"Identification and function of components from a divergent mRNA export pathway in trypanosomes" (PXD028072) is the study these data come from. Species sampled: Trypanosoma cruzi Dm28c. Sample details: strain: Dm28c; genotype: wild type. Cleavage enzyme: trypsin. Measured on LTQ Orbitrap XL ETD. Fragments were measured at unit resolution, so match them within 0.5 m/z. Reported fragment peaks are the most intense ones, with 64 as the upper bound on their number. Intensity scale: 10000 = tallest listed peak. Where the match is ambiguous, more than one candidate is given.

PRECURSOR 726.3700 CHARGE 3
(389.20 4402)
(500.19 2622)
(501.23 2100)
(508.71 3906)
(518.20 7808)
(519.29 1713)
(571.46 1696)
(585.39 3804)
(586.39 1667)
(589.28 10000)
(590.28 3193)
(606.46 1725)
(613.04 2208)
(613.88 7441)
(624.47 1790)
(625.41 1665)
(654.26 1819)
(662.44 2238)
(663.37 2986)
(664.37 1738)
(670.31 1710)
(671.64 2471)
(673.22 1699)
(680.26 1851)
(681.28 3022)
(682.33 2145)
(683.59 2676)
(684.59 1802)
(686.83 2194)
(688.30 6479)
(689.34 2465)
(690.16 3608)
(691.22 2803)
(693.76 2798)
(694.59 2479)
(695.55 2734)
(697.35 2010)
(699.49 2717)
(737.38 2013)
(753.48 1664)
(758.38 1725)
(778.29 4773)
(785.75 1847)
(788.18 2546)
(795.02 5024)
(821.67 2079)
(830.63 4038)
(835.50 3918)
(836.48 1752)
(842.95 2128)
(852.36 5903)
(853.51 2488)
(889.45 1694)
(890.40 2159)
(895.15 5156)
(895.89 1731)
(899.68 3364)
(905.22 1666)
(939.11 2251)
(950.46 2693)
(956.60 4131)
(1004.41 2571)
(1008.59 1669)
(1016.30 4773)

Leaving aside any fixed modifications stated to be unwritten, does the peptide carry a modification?
No.

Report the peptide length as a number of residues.
It has 19 residues.

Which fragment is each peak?
y3 +NQK = 389.20, y4 +E = 518.20, y5 +A = 589.28, y6 +V = 688.30, y7 +F = 835.50, y8 +D = 950.46, b5 = 585.39, b7 +PA = 753.48, b8 +V = 852.36, b14++ = 795.02, b15++ +A = 830.63, b16++ +E = 895.15, b18++ +NQ = 1016.30, y6-H2O = 670.31, b9++ or y4-H2O = 500.19, y4 isotope = 519.29, b5 isotope = 586.39, y5 isotope = 590.28, y6 isotope = 689.34, y7 isotope = 836.48

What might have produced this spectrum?
DMKPLPAVFDLDFVAENQK
Estimated probability: 0.99